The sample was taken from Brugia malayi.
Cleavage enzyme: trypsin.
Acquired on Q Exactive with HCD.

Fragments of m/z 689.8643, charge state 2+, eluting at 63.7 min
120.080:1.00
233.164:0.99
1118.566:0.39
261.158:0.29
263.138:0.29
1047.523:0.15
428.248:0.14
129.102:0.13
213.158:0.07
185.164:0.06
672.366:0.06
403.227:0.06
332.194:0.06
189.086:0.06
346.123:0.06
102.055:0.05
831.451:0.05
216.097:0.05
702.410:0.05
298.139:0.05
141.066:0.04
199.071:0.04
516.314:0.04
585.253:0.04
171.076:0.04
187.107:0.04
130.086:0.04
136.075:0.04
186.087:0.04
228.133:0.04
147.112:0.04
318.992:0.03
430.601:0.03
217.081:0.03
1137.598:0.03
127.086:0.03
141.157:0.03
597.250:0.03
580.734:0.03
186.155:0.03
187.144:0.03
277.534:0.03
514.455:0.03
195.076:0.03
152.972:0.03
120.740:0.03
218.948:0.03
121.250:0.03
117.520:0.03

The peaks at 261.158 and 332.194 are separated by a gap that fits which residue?
Gap of 71.036 observed, consistent with residue mass 71.037 for alanine (A).

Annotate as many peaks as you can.
y1 = 147.112, y4 = 403.227, y5 = 516.314, y7 = 702.410, y8 = 831.451, y10 = 1047.523, y11 = 1118.566, b2 = 261.158, b3 = 332.194, y1-H2O = 129.102, y1-NH3 = 130.086, a2 = 233.164, int. VI-CO = 185.164, int. NA = 186.087, int. SV = 187.107, int. SE-CO = 189.086, int. SE-H2O = 199.071, int. VI = 213.158, int. SE = 217.081, int. IN = 228.133, int. SEE = 346.123, immonium E = 102.055, immonium F = 120.080

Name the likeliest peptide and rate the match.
{"FIASEESVINAAK": "99%"}